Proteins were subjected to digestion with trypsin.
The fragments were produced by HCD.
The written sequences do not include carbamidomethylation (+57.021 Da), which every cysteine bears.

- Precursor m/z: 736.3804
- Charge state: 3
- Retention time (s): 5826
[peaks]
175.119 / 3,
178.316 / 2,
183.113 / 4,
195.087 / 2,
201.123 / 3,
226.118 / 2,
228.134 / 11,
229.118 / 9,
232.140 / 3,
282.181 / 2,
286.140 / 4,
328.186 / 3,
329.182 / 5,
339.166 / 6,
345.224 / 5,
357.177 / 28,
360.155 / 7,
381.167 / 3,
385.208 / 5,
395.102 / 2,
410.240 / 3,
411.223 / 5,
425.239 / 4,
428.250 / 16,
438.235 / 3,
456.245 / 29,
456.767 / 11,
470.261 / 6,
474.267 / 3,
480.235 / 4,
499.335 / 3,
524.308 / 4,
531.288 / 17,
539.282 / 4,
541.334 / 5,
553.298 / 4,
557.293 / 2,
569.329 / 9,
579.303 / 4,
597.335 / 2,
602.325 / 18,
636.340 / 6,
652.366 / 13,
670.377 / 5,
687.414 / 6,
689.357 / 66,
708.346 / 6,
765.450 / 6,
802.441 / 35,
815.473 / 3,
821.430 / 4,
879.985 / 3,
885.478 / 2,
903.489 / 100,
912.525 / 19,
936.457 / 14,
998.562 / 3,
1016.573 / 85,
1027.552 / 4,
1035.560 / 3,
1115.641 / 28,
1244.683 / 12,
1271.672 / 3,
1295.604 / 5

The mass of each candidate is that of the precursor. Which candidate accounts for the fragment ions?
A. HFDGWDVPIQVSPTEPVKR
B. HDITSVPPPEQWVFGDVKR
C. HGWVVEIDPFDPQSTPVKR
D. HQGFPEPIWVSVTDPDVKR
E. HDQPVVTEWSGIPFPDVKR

HGWVVEIDPFDPQSTPVKR, option C. Compare the matched b and y ions: 2 for A, 1 for B, 17 for C, 2 for D and 2 for E.

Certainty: almost certain
What each peak is: y1 +R 175.12; y4 +PVK 499.34; y6 +ST 687.41; y7 +Q 815.47; y8 +P 912.53; y8++ 456.77; y9 +D 1027.55; y11 +PF 1271.67; y11++ 636.34; b2 +HG 195.09; b3 +W 381.17; b4 +V 480.24; b5 +V 579.30; b6 +E 708.35; b7 +I 821.43; b8 +D 936.46; b11 +PFD 1295.60